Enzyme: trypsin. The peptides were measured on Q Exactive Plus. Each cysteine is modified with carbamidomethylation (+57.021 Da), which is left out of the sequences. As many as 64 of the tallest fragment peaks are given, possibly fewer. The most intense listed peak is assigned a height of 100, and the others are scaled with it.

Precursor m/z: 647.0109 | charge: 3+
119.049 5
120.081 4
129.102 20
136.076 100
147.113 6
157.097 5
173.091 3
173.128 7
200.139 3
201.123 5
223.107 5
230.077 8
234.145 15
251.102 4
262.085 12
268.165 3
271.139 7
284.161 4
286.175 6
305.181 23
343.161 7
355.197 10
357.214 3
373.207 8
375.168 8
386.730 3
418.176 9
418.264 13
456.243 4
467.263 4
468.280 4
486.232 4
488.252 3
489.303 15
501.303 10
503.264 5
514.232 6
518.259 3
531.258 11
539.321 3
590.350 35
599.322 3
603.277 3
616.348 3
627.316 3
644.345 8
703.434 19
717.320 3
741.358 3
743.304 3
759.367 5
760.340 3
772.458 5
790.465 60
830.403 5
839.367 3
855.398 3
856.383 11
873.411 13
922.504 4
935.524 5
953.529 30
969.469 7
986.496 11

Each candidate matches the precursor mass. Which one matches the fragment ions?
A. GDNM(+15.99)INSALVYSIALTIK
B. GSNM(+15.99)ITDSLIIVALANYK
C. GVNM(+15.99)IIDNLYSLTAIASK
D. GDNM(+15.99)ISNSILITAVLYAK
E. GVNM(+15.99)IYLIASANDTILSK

The answer is C.

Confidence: confident, 99%
Peak annotations:
- 147.113: y1
- 234.145: y2
- 305.181: y3
- 418.264: y4
- 489.303: y5
- 590.350: y6
- 703.434: y7
- 790.465: y8
- 953.529: y9
- 157.097: b2
- 271.139: b3
- 418.176: b4
- 531.258: b5
- 644.345: b6
- 759.367: b7
- 873.411: b8
- 986.496: b9
- 201.123: y4-NH3^2+
- 772.458: y8-H2O
- 386.730: y8-H2O^2+
- 935.524: y9-H2O
- 467.263: b5-CH4SO
- 514.232: b5-NH3
- 627.316: b6-NH3
- 741.358: b7-H2O
- 855.398: b8-H2O
- 856.383: b8-NH3
- 922.504: b9-CH4SO
- 969.469: b9-NH3
- 129.102: a2
- 503.264: a5
- 616.348: a6
- 173.091: internal-TA
- 223.107: internal-YS-CO
- 230.077: internal-DN
- 251.102: internal-YS
- 262.085: internal-NM(+15.99)
- 268.165: internal-LTA-H2O
- 286.175: internal-LTA
- 343.161: internal-IDN
- 357.214: internal-TAIA
- 373.207: internal-SLTA
- 375.168: internal-NM(+15.99)I
- 456.243: internal-IIDN
- 488.252: internal-NM(+15.99)II
- 136.076: immonium Y